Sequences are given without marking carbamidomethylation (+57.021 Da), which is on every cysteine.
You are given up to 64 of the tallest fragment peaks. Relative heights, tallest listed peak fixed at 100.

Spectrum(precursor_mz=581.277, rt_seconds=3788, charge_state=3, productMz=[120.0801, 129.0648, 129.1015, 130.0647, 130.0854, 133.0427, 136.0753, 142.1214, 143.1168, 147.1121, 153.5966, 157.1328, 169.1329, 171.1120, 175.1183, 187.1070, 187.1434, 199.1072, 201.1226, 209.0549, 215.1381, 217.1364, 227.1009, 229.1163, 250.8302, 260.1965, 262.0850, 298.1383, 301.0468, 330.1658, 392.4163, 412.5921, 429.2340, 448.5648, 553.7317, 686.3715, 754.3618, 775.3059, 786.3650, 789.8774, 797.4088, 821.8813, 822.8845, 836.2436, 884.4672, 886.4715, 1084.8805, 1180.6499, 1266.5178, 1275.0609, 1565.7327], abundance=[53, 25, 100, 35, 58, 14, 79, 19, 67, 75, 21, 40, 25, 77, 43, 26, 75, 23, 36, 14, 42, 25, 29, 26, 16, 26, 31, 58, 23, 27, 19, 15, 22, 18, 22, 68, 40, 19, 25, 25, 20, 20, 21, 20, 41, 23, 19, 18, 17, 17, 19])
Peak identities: 147.1121 -> y1 +K, 260.1965 -> y2 +I, 797.4088 -> y6, 786.3650 -> y13^2+, 821.8813 -> y14^2+ +A, 171.1120 -> b2 +VA, 129.1015 -> y1-H2O, 130.0854 -> y1-NH3, 754.3618 -> y13-CH4SO^2+, 789.8774 -> y14-CH4SO^2+, 143.1168 -> a2, 136.0753 -> immonium Y
Suggested sequence: VAGDRMDEAIM[+15.9949]NYIK
How sure: 75%
Not ruled out: VAGDRM[+15.9949]DEAIMNYIK [15%]
From protein: Cell shape-determining protein MreB (mreB, A0A0K2G8L5) | Residues: 186-200 | Neutral mass: 1740.809 Da

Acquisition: Organism(s): Nitrospira moscoviensis. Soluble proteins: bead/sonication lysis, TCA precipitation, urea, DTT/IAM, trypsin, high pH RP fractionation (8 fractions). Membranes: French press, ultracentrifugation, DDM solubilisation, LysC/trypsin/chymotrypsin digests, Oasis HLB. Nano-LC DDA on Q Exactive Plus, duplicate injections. Experimental condition: run type: fraction series; strain: M-1; genome: NZ_CP011801.1; material: cells; medium: NOB mineral salts medium with nitrite; setting: membrane bioreactor, steady state; extract: soluble protein fraction, high pH reversed-phase fractionated; fraction: high pH fraction 4. Peptides were generated by digestion with trypsin.